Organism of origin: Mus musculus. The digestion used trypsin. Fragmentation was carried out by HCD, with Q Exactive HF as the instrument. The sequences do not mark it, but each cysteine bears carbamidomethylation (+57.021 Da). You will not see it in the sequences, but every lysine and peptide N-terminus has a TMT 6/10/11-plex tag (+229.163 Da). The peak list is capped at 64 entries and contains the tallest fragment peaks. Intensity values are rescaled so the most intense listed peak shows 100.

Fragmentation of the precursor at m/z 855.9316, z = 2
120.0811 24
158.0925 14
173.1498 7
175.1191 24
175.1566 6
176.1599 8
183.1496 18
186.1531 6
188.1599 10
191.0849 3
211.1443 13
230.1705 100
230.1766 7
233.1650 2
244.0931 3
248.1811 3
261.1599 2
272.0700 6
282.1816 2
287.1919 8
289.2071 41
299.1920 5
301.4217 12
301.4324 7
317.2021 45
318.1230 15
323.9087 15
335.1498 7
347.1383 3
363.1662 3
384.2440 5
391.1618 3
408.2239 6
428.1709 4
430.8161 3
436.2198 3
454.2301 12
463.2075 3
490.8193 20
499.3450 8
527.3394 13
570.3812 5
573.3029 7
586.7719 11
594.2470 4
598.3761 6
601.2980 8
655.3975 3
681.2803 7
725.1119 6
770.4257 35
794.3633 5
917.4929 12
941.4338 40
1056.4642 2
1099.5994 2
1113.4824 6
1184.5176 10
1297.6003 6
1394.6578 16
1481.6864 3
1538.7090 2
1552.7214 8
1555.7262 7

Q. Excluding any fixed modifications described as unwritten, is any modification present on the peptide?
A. No modifications to list.

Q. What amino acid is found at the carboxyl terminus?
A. It is arginine (R).

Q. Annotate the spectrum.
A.
175.12  y1
335.15  y2
463.21  y3
594.25  y4
681.28  y5
794.36  y6
941.43  y7
1056.46  y8
1113.48  y9
1184.52  y10
1297.60  y11
1394.66  y12
317.20  b1
527.34  b3
598.38  b4
655.40  b5
770.43  b6
917.49  b7
158.09  y1-NH3
318.12  y2-NH3
1099.60  b9-H2O
289.21  a1
499.35  a3
570.38  a4
183.15  int PL-CO
211.14  int PL
233.17  int FI-CO
244.09  int AGD
261.16  int FI
282.18  int PLA
347.14  int SMQ
391.16  int AGDF
454.23  int PLAGD
601.30  int PLAGDF
120.08  immonium F
230.17  whole tag

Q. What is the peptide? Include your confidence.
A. SPLAGDFISMQCR (confidence 0.99)

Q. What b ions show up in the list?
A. b1, b3, b4, b5, b6 and b7.

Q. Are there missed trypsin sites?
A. None.